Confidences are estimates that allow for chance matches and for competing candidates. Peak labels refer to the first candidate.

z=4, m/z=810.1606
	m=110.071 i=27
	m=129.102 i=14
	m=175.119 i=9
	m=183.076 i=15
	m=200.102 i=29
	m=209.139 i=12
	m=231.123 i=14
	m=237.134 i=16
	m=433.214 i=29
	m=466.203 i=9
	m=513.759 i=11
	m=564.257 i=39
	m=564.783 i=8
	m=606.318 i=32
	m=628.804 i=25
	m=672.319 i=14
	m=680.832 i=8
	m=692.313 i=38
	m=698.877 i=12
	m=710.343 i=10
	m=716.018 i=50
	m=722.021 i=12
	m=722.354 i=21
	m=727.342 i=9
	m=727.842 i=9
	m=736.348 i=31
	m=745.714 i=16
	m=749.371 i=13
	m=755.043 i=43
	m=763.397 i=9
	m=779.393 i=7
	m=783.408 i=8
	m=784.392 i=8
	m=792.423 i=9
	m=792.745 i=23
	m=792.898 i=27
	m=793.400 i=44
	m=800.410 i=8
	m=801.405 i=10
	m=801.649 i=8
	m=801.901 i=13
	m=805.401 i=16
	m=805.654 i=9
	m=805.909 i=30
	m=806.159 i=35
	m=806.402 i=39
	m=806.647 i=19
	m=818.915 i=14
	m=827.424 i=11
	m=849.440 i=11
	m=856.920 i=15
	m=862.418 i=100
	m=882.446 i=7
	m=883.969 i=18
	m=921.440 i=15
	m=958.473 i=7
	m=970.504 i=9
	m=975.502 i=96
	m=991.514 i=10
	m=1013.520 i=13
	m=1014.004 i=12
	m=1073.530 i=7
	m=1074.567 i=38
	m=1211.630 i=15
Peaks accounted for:
| m/z | ion |
|---|---|
| 175.119 | y_1 |
| 433.214 | y_4 |
| 564.257 | y_5 |
| 692.313 | y_6 |
| 805.401 | y_7 |
| 862.418 | y_8 |
| 975.502 | y_9 |
| 1074.567 | y_10 |
| 1211.630 | y_11 |
| 606.318 | y_11++ |
| 698.877 | y_13++ |
| 763.397 | y_14++ |
| 827.424 | y_15++ |
| 883.969 | y_16++ |
| 991.514 | y_18++ |
| 970.504 | y_25+++ |
| 1013.520 | y_26+++ |
| 200.102 | b_2 |
| 466.203 | b_4 |
| 513.759 | b_8++ |
| 628.804 | b_10++ |
| 672.319 | b_11++ |
| 736.348 | b_12++ |
| 856.920 | b_14++ |
| 921.440 | b_15++ |
| 1014.004 | b_17++ |
| 722.021 | b_18+++ |
| 755.043 | b_19+++ |
| 792.745 | b_20+++ |
| 849.440 | b_22+++ |
| 958.473 | y_9-NH3 |
| 818.915 | y_15-NH3++ |
| 183.076 | b_2-NH3 |
| 727.342 | b_12-H2O++ |
| 727.842 | b_12-NH3++ |
| 1073.530 | b_18-H2O++ |
| 805.654 | parent-H2O++++ |
| 805.909 | parent-NH3++++ |
| 209.139 | internal HV-CO |
| 237.134 | internal HV |
| 110.071 | imm. H |
| 722.354 | b_18+++ 13C |
| 806.159 | parent-NH3++++ 13C |
| 806.402 | parent-NH3++++ 13C2 |
| 806.647 | parent-NH3++++ 13C3 |
Leading candidate: AQEHKREFTESQLQEGKHVIGLQMGSNR
Estimated probability: 0.99
Could also be: none in contention
PTMs: none
Molecular formula: C136H221N45O45S
Calculated mass: 3236.6109 Da
Bonds covered: 19 of 27
Precursor neutral mass: 3236.613 Da
Residues the ladder does not order: A1-Q2, K5-F8, T9-E10, G16-K17, G25-N27

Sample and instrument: Species: Homo sapiens. Sample details: material: prostate tissue, FFPE radical prostatectomy; extract: whole cell protein extract, FASP digest; method: super-SILAC spike-in, SAX fractionation, Q Exactive. Enzyme: trypsin. Which fragmentation method? HCD.